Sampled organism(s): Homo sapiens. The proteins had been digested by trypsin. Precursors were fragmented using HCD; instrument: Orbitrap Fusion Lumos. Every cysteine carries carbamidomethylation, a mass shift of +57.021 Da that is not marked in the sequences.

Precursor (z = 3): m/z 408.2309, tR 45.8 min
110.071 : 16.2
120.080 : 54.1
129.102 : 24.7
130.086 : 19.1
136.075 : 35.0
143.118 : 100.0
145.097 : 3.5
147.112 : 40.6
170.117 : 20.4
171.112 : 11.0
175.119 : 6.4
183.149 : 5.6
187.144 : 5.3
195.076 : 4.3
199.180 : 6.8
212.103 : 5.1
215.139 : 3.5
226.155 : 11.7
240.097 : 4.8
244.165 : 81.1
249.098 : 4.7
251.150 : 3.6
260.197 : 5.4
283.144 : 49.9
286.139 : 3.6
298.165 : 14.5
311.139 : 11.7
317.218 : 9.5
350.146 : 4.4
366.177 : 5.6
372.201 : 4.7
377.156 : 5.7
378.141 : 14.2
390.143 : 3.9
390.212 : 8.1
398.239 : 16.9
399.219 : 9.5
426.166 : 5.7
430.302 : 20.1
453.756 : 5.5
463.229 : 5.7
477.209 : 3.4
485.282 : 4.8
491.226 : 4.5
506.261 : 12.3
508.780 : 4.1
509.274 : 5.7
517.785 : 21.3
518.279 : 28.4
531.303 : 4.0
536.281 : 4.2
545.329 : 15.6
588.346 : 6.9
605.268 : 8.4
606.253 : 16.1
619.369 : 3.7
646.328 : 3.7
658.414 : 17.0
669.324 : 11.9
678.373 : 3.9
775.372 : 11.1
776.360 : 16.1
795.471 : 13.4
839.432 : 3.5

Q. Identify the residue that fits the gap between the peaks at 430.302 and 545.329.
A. The residue matching the gap of 115.027 is aspartate (D), residue mass 115.027.

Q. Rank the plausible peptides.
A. GIQEHIDLGIK [99%]

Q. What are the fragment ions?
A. [(110.071, "imm. H"), (129.102, "y1-H2O"), (130.086, "y1-NH3"), (143.118, "a2"), (147.112, "y1"), (171.112, "b2"), (251.150, "HI internal"), (260.197, "y2"), (286.139, "DLG internal"), (317.218, "y3"), (366.177, "HID internal"), (398.239, "y7++"), (430.302, "y4"), (453.756, "y8-H2O++"), (517.785, "y9-H2O++"), (518.279, "y9-NH3++"), (545.329, "y5"), (658.414, "y6"), (775.372, "b7-H2O"), (776.360, "b7-NH3"), (795.471, "y7")]